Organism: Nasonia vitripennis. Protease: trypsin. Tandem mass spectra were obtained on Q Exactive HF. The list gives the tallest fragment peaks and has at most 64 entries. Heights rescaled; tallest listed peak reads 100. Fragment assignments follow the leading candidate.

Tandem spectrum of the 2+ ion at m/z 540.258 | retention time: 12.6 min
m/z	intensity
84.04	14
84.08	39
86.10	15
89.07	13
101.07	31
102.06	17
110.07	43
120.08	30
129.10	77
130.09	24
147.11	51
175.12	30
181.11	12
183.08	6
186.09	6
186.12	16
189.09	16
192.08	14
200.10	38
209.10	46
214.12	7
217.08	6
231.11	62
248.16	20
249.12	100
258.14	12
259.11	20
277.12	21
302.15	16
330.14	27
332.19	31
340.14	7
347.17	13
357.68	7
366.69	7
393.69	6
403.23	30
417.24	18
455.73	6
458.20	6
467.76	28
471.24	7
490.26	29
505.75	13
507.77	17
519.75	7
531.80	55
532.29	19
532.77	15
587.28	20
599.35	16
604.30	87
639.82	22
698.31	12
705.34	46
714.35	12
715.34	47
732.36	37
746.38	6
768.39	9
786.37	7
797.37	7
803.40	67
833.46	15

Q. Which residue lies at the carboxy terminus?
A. K, lysine.

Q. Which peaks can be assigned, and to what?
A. 147.11 [y1 +K]; 332.19 [y3 +GQ]; 403.23 [y4 +A]; 490.26 [y5 +S]; 604.30 [y6 +N]; 732.36 [y7 +Q]; 366.69 [y7(2+)]; 803.40 [y8 +A]; 277.12 [b2 +EF]; 129.10 [y1-18]; 130.09 [y1-17]; 258.14 [y2-17]; 587.28 [y6-17]; 714.35 [y7-18]; 715.34 [y7-17]; 357.68 [y7-18(2+)]; 786.37 [y8-17]; 393.69 [y8-17(2+)]; 259.11 [b2-18]; 330.14 [b3-18]; 458.20 [b4-18]; 102.06 [a1]; 249.12 [a2]; 200.10 [internal-AQ]; 347.17 [internal-FAQ]; 84.04 [imm(E-18)]; 84.08 [imm(K-17)]; 101.07 [imm(Q)]; 120.08 [imm(F)]

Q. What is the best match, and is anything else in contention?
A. {"EFAQNSAGQK": "near certain"}